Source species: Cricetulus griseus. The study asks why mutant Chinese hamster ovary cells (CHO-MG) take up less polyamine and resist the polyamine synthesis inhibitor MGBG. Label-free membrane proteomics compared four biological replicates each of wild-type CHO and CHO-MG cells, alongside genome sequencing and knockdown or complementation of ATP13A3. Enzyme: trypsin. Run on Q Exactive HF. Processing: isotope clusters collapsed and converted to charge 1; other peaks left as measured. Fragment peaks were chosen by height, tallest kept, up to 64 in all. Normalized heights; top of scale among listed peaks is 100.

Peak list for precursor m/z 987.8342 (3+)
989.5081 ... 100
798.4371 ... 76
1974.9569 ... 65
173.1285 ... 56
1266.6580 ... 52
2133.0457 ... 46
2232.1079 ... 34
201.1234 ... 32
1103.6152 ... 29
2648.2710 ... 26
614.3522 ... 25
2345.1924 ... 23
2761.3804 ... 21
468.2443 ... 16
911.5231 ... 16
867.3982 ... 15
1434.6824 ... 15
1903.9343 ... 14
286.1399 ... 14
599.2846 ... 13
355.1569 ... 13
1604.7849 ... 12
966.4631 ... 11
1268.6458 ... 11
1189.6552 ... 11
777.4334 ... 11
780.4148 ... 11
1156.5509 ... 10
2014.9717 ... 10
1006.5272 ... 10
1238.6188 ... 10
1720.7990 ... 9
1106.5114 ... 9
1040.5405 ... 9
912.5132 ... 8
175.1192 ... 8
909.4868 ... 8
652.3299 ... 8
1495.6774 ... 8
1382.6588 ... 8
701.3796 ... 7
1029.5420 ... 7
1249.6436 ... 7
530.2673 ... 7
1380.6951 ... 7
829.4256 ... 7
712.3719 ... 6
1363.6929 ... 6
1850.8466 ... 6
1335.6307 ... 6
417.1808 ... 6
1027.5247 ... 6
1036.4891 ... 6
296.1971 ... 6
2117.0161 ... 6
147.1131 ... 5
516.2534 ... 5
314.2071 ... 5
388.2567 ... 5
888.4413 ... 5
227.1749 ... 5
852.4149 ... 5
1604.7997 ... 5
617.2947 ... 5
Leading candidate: SILGDMLVTQALDSHNPEELPSPEQLK - almost certain
PTMs: none | Chemical formula: C128H209N33O45S | Calculated monoisotopic mass: 2960.4801 Da | Cleavages seen: 16 of 26 | Measured neutral mass: 2960.481 Da | Order not shown by the fragments: S1-I2, G4-D5, T9-Q10, A11-D13, S14-H15, P17-E19, P23-E24, Q25-L26
Annotation:
* 147.11 = y(1) +K
* 388.26 = y(3) +QL
* 614.35 = y(5) +PE
* 701.38 = y(6) +S
* 798.44 = y(7) +P
* 911.52 = y(8) +L
* 1266.66 = y(11) +PEE
* 1380.70 = y(12) +N
* 1604.78 = y(14) +SH
* 1903.93 = y(17) +ALD
* 2133.05 = y(19) +TQ
* 2232.11 = y(20) +V
* 2345.19 = y(21) +L
* 1238.62 = y(22)(2+) +M
* 2648.27 = y(24) +GD
* 2761.38 = y(25) +L
* 201.12 = b(2) +SI
* 314.21 = b(3) +L
* 617.29 = b(6) +GDM
* 780.41 = y(7)-H2O
* 1249.64 = y(11)-NH3
* 1363.69 = y(12)-NH3
* 2014.97 = y(18)-NH3
* 296.20 = b(3)-H2O
* 468.24 = b(5)-H2O
* 599.28 = b(6)-H2O
* 712.37 = b(7)-H2O
* 1040.54 = b(10)-H2O
* 888.44 = b(17)-NH3(2+)
* 173.13 = a(2)
* 227.17 = internal IL
* 286.14 = internal LGD
* 417.18 = internal LGDM
* 652.33 = internal PSPEQL